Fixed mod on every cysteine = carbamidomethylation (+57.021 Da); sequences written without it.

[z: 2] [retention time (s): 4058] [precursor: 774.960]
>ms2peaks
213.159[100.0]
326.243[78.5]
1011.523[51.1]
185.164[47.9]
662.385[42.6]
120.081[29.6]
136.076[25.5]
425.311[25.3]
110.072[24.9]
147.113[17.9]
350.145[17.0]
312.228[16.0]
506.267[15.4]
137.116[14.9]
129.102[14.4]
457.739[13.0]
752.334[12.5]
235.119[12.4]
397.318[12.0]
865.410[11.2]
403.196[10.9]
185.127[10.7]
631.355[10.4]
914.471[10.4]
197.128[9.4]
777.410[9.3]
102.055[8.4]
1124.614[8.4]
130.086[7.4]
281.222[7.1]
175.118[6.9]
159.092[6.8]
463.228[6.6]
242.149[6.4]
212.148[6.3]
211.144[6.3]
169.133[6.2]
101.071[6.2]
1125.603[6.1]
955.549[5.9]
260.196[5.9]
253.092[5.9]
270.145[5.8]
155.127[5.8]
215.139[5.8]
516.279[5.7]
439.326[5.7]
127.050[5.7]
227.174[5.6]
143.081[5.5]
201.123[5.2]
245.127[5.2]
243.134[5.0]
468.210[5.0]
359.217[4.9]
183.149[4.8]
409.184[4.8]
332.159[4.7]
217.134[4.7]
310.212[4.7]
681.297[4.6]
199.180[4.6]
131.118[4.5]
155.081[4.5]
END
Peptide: IVLVLPHDPSFAIK
Estimated probability: 0.99
Mods: none
Calculated monoisotopic mass: 1547.9076 Da
Taxon: Homo sapiens
Residues the ladder does not order: I1-V2, P9-A12
Annotation: 110.072 = immonium H | 120.081 = immonium F | 129.102 = y1-18 | 130.086 = y1-17 | 147.113 = y1 | 183.149 = internal-LP-28 | 185.127 = internal-AI | 185.164 = a2 | 211.144 = internal-LP | 213.159 = b2 | 235.119 = internal-PH | 253.092 = internal-HD | 260.196 = y2 | 310.212 = internal-VLP | 312.228 = internal-VLV | 326.243 = b3 | 332.159 = internal-PSF | 350.145 = internal-PHD | 397.318 = a4 | 403.196 = internal-PSFA | 425.311 = b4 | 457.739 = y8^2 | 463.228 = internal-LPHD | 506.267 = y9^2 | 516.279 = internal-PSFAI | 662.385 = y6 | 681.297 = internal-PHDPSF | 777.410 = y7 | 914.471 = y8 | 1011.523 = y9 | 1124.614 = y10

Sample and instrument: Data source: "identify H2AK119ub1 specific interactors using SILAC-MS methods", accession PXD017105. Sampled organism(s): Homo sapiens. Conditions of this sample: strain: HEK293T; material: nuclear extract pull-down; extract: mononucleosome pull-down, in-gel digest; bait: H2AK119ub1 mononucleosome and unmodified H2A mononucleosome mixed. Proteolysis: trypsin. The fragmentation method was HCD, and the measurements were made on Q Exactive.